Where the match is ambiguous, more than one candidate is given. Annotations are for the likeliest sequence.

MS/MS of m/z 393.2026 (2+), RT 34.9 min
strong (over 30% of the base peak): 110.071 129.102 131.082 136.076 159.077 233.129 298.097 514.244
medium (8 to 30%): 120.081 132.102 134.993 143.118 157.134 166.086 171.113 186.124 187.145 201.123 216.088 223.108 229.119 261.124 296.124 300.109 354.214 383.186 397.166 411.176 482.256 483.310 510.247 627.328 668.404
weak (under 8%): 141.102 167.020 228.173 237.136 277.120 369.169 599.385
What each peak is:
110.071: immonium H
131.082: a2
159.077: b2
229.119: y4²⁺
298.097: int(GCH)
354.214: y3
397.166: int(GCHV)
514.244: y5
627.328: y6
Candidate: SAIGCHVV
P(correct): 0.99
Modifications: none
Calculated mass: 784.3902 Da
Precursor mass error: +0.6 ppm
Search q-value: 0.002
Measured neutral mass: 784.391 Da
Residues whose order the peaks leave open: S1-A2, H6-V8

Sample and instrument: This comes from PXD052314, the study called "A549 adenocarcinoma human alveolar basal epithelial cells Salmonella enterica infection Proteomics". The study's record names Escherichia coli and Homo sapiens. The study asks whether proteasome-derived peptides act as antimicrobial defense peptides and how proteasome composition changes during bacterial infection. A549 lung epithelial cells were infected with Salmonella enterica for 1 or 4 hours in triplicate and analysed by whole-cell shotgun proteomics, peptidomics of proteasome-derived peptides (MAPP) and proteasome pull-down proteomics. The sample: strain: A549; material: cells. Enzyme: none (no digestion step). Mass spectrometer Orbitrap Exploris 480, fragmentation HCD.